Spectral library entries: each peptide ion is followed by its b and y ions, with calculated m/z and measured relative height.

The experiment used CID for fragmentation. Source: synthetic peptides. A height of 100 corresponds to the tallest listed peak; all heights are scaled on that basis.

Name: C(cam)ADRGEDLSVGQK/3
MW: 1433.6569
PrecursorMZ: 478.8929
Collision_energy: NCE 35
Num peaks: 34
147.113 2 y1
216.134 2 y4(2+)
232.075 8 b2
252.105 2 b4(2+)
259.650 3 y5(2+)
275.171 2 y2
280.616 1 b5(2+)
316.192 9 y6(2+)
332.193 35 y3
345.137 20 b6(2+)
347.102 2 b3
373.706 4 y7(2+)
402.651 48 b7(2+)
431.261 39 y4
459.193 28 b8(2+)
502.709 10 b9(2+)
503.203 10 b4
518.293 100 y5
544.788 7 y10(2+)
552.243 2 b10(2+)
560.225 3 b5
580.754 4 b11(2+)
602.302 98 y11(2+)
631.377 22 y6
637.820 16 y12(2+)
644.783 6 b12(2+)
689.267 10 b6
746.404 13 y7
804.294 23 b7
875.447 1 y8
917.378 4 b8
932.468 1 y9
1004.410 5 b9
1103.479 1 b10

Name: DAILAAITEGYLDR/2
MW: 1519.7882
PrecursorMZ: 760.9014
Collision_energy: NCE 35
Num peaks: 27
290.146 20 y2
300.155 14 b3
403.230 36 y3
413.239 12 b4
427.206 6 y7(2+)
484.277 23 b5
519.267 6 y9(2+)
555.314 38 b6
566.293 65 y4
611.327 19 y11(2+)
623.315 76 y5
668.398 84 b7
703.388 7 y13(2+)
752.357 100 y6
769.445 11 b8
853.405 82 y7
898.488 21 b9
955.509 50 b10
966.489 36 y8
1037.526 50 y9
1108.563 30 y10
1118.573 43 b11
1221.647 13 y11
1231.657 23 b12
1334.731 1 y12
1346.684 18 b13
1405.769 1 y13

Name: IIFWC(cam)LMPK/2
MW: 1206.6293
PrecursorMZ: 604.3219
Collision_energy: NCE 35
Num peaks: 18
227.175 20 b2
244.166 20 y2
324.664 1 y5(2+)
374.244 7 b3
375.206 16 y3
417.704 1 y6(2+)
488.290 4 y4
491.238 42 y7(2+)
547.780 2 y8(2+)
560.323 4 b4
648.321 14 y5
720.354 3 b5
833.438 12 b6
834.400 32 y6
964.478 29 b7
981.469 100 y7
1061.531 1 b8
1094.553 2 y8

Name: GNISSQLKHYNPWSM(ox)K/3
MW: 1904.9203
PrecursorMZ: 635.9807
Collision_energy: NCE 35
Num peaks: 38
191.094 1 y3(2+)
284.133 1 y4(2+)
285.156 5 b3
294.148 1 y2
332.660 1 y5(2+)
372.188 3 b4
381.180 2 y3
389.681 1 y6(2+)
459.220 1 b5
471.213 4 y7(2+)
483.262 4 b9(2+)
539.742 10 y8(2+)
564.793 11 b10(2+)
567.260 4 y4
587.278 2 b6
603.790 9 y9(2+)
621.815 20 b11(2+)
660.332 5 y10(2+)
664.312 22 y5
670.341 1 b12(2+)
700.362 2 b7
724.361 4 y11(2+)
763.381 3 b13(2+)
767.877 29 y12(2+)
778.355 10 y6
806.897 1 b14(2+)
811.393 100 y13(2+)
828.457 1 b8
867.935 23 y14(2+)
880.415 4 b15(2+)
941.419 6 y7
965.516 1 b9
1078.477 4 y8
1128.580 1 b10
1206.572 1 y9
1242.623 1 b11
1319.656 1 y10
1339.675 1 b12